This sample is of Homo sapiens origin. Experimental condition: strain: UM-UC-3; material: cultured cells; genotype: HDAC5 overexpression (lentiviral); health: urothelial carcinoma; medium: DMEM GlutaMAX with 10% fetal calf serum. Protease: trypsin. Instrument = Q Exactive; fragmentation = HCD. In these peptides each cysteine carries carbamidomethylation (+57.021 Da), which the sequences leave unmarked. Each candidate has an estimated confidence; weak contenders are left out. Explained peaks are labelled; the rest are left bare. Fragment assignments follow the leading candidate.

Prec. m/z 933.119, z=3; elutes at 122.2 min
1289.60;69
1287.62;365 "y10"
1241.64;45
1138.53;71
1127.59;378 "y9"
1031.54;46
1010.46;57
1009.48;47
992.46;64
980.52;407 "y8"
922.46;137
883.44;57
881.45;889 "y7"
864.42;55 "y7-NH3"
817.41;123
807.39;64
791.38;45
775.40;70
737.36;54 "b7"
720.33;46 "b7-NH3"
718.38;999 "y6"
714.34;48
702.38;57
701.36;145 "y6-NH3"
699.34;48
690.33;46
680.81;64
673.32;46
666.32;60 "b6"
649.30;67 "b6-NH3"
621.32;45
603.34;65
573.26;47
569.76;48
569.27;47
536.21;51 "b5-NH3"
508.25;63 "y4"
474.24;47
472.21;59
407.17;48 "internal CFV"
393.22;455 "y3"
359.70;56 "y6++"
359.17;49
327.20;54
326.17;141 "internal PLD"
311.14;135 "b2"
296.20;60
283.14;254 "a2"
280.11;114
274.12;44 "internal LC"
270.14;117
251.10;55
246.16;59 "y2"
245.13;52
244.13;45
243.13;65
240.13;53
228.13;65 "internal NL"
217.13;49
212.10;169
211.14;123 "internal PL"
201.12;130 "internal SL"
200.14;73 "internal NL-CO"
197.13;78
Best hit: YFAGNLASGGAAGATSLCFVYPLDFAR selected as M+1 (confidence 85%) or something else (confidence 15%)
Chemical formula: C128H186N32O37S
Share of listed intensity explained: 67%
Backbone bonds with an ion: 11 of 26
Observed mass: 2796.335 Da (M+1 peak)
Residues whose order the peaks leave open: Y1-F2, A3-L6, S8-L17, P22-L23, A26-R27